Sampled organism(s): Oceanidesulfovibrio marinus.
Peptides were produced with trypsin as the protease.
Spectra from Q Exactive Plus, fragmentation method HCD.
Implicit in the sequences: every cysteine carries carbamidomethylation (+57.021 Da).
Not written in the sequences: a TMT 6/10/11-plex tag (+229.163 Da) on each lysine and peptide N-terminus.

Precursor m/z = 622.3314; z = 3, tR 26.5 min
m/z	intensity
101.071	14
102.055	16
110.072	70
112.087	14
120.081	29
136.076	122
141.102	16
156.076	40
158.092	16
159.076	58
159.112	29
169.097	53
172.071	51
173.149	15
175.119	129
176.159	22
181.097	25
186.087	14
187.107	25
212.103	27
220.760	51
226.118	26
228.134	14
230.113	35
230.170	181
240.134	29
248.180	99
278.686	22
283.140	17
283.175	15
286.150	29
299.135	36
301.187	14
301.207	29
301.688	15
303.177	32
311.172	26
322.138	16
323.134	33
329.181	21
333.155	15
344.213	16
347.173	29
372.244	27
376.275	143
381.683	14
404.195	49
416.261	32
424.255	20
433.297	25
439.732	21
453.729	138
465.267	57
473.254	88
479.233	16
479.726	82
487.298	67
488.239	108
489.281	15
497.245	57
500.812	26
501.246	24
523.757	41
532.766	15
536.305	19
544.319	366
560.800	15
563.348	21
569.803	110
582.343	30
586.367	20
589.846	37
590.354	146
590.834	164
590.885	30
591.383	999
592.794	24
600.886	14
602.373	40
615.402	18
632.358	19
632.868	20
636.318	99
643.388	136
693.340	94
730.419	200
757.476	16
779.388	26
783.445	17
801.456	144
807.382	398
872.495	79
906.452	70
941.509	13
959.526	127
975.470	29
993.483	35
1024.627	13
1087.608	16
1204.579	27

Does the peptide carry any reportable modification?
No.

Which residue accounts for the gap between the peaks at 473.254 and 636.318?
Measured gap 163.064 versus residue mass 163.063: a match to tyrosine (Y).

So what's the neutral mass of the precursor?
It comes to 1863.972 Da, via (m/z − 1.00728) × 3.

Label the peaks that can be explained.
y1 = 175.119; y2 = 303.177; y3 = 416.261; y4 = 487.298; y5 = 544.319; y6 = 643.388; y7 = 730.419; y8 = 801.456; y9 = 872.495; y10 = 959.526; b1 = 344.213; b2 = 473.254; b3 = 636.318; b4 = 693.340; b5 = 807.382; b6 = 906.452; b7 = 993.483; y1-NH3 = 158.092; y2-NH3 = 286.150; y8-H2O = 783.445; y10-H2O = 941.509; b7-H2O = 975.470; b10-H2O = 1204.579; a5 = 779.388; SAA-H2O internal = 212.103; VGA internal = 228.134; SAA internal = 230.113; VSAA internal = 329.181; Imm-Q = 101.071; Imm-E = 102.055; Imm-R-NH3 = 112.087; Imm-Y = 136.076; tag ion = 230.170

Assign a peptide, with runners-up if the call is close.
* NEYGNVSAASVGAIQR (confidence 99%)

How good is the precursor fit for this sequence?
+4.4 ppm, based on a calculated m/z of 622.3287.

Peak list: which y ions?
y1, y2, y3, y4, y5, y6, y7, y8, y9 and y10.